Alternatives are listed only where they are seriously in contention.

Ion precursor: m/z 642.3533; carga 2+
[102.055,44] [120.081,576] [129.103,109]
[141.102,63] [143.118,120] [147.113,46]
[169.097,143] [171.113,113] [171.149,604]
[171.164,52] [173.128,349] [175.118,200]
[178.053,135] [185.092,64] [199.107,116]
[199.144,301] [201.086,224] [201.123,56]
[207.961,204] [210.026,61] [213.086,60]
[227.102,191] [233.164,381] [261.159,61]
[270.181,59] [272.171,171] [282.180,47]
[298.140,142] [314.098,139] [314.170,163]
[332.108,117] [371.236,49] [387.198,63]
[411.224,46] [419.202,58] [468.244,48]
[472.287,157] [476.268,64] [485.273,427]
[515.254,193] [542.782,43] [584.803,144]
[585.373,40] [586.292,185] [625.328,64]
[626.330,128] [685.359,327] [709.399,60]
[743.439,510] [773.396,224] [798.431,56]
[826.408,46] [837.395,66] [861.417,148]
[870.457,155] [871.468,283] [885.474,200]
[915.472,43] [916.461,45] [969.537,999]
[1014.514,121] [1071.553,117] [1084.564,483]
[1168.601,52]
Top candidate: AVVESIVAGAPDR (prob. 99%)
Monoisotopic mass: 1282.6881 Da | Source protein: 23S rRNA methyltransferase (RAM_13285, A0A9R0NUY0) | Organism: Amycolatopsis mediterranei | Order taken from the database: A1-V2, S5-I6, G9-A10, P11-D12
Assignments:
175.118 y1
387.198 y3
515.254 y5
586.292 y6
685.359 y7
885.474 y9
1014.514 y10
171.113 b2
270.181 b3
468.244 b5-H2O
143.118 a2
102.055 Imm-E
Likely co-fragmented peptide: VVDPETGLTVPR/2 at m/z 641.85, with b2 199.144, y2 272.171, b3 314.170, y3 371.236, b4 411.224, y4 472.287, y5 585.373, y7 743.439, y9 969.537, y10 1084.564

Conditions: Species sampled: Amycolatopsis mediterranei S699. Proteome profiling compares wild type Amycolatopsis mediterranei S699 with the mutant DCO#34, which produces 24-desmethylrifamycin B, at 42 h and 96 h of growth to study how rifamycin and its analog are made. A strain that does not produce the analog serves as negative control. Recorded for this sample: material: cells. Peptides were generated by digestion with trypsin. The spectra were recorded on Q Exactive.